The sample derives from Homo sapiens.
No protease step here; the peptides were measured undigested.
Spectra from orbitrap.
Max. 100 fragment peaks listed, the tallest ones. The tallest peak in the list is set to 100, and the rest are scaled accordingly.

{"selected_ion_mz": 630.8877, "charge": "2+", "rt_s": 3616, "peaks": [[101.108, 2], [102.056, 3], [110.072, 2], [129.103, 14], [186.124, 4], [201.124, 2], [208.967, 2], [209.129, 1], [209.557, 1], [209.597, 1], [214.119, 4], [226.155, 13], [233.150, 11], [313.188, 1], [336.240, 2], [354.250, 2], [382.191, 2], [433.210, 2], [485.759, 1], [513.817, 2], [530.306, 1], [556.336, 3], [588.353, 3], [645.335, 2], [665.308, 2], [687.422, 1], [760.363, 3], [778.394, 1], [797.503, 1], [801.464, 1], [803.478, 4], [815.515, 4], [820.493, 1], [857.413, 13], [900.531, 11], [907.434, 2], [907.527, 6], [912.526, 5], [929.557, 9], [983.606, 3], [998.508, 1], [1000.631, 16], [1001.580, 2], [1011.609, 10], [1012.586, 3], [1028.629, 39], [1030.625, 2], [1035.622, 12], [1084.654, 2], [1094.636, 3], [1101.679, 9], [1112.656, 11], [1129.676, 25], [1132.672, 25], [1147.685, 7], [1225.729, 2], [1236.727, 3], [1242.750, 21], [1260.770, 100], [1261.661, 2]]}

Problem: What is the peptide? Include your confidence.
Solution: KPKSFKVNVTL (confidence 99%)

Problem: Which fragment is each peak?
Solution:
101.108,a1
186.124,internal-VN-CO
201.124,internal-VT
209.129,b2-NH3
214.119,internal-VN
226.155,b2
233.150,y2
313.188,internal-PKS
336.240,b3-H2O
354.250,b3
556.336,b10-H2O 2+
588.353,b5
687.422,internal-PKSFKV
797.503,b7-H2O
815.515,b7
820.493,y7
907.527,y8
912.526,b8-NH3
929.557,b8
1000.631,a9
1011.609,b9-NH3
1028.629,b9
1035.622,y9
1101.679,a10
1112.656,b10-NH3
1129.676,b10
1132.672,y10
1260.770,p

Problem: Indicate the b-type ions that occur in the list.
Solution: b2, b3, b5, b7, b8, b9 and b10.

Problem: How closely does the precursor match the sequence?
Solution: The calculated m/z equals 630.8874; accordingly, the error equals +0.5 ppm.

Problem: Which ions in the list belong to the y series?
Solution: y2, y7, y8, y9 and y10.

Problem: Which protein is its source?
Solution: Cytochrome P450 1B1 (CYP1B1, Q16678), residues 512 to 522.